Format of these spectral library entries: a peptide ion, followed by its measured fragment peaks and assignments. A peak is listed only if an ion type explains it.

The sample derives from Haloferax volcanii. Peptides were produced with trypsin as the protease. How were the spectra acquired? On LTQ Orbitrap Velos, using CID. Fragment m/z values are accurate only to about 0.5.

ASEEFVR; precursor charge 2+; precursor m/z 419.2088
[
131.0; 4 a2
141.1; 3 b2-H2O
159.1; 15 b2
175.1; 22 y1
270.1; 13 b3-H2O
274.2; 11 y2
288.2; 4 b3
331.2; 9 y5-H2O²⁺
340.2; 22 y5²⁺
383.6; 20 y6²⁺
399.1; 8 b4-H2O
410.3; 100 precursor-H2O²⁺
546.2; 2 b5-H2O
550.4; 46 y4
564.3; 7 b5
645.3; 4 b6-H2O
661.4; 4 y5-H2O
663.3; 11 b6
679.4; 77 y5
680.3; 2 y5 iso1
748.5; 3 y6-H2O
766.4; 9 y6
]
How sure: 0.95

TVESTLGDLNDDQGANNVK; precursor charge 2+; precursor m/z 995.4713
[
500.3; 24 b5-H2O
602.3; 37 y6
713.3; 21 y7-NH3
730.4; 24 y7
785.5; 19 b8-H2O
787.7; 21 y15²⁺
845.4; 31 y8
895.8; 64 y17²⁺
898.5; 34 b9-H2O
916.4; 42 b9
960.6; 67 y9
1074.5; 69 y10
1170.6; 19 y11-NH3
1260.7; 17 b12
1302.7; 36 y12
1342.7; 20 y13-NH3
1359.7; 100 y13
1370.6; 21 b13-H2O
1499.7; 17 b15-NH3
1630.8; 16 b16
]
How sure: 0.99

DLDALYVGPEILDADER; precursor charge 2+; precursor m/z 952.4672
[
415.1; 3 b4
528.3; 4 b5
605.2; 5 y5
673.3; 3 b6-H2O
691.3; 15 b6
718.4; 6 y6
790.4; 26 b7
829.4; 4 b8-H2O
847.4; 13 b8
895.0; 3 y16²⁺
1057.5; 39 y9
1058.6; 5 y9 iso1
1114.6; 100 y10
1115.6; 19 y10 iso1
1186.5; 4 b11
1213.6; 33 y11
1214.6; 7 y11 iso1
1299.7; 4 b12
1376.7; 18 y12
1377.7; 4 y12 iso1
1485.7; 3 b14
]
How sure: 0.99

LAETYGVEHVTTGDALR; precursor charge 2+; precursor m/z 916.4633
[
359.2; 26 y3
531.3; 10 y5
628.0; 11 y12²⁺
632.5; 15 y6
700.5; 11 y13-H2O²⁺
709.7; 34 y13²⁺
715.5; 11 y7-H2O
716.4; 19 b7-H2O or y7-NH3
733.4; 95 y7
734.4; 23 b7
760.1; 62 y14²⁺
815.6; 28 y15-H2O²⁺ or y8-NH3
824.6; 35 y15²⁺
832.5; 37 y8
833.4; 20 y8 iso1
860.2; 12 y16²⁺
907.6; 36 precursor-H2O²⁺
969.5; 74 y9
970.5; 35 y9 iso1
972.5; 13 a9
1000.5; 22 b9
1001.6; 12 b9 iso1
1080.7; 8 y10-H2O
1081.6; 11 b10-H2O or y10-NH3
1098.6; 85 y10
1099.7; 100 b10
1100.6; 25 b10 iso1
1197.7; 23 y11
1198.6; 11 y11 iso1
1254.6; 70 y12
1255.7; 34 y12 iso1
1417.7; 12 y13
1418.7; 10 y13 iso1
1473.7; 17 b14
1474.7; 11 b14 iso1
]
How sure: 0.99